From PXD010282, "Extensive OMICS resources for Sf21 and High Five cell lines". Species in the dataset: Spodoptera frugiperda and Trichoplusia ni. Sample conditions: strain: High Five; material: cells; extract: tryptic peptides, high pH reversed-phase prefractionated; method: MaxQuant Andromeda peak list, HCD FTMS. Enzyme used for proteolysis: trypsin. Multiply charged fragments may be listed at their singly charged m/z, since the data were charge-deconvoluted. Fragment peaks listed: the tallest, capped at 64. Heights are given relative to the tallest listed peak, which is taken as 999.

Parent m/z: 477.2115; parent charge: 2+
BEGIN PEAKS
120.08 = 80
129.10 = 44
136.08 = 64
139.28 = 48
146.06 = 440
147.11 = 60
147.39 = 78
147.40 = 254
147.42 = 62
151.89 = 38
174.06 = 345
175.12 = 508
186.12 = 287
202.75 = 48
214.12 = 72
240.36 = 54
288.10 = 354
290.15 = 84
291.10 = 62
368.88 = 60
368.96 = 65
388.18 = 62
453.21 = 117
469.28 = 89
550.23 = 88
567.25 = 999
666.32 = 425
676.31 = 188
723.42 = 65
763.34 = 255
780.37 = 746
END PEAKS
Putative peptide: (+42.01)-MNVNYDR (very high, 99%)
Molecular formula: C39H60N12O14S
Calculated monoisotopic mass: 952.4073 Da
Annotation:
* 175.12 = y1
* 290.15 = y2
* 453.21 = y3
* 567.25 = y4
* 666.32 = y5
* 780.37 = y6
* 174.06 = b1
* 288.10 = b2
* 550.23 = y4-NH3
* 763.34 = y6-NH3
* 146.06 = a1
* 186.12 = NV-CO internal
* 214.12 = NV internal
* 136.08 = immonium Y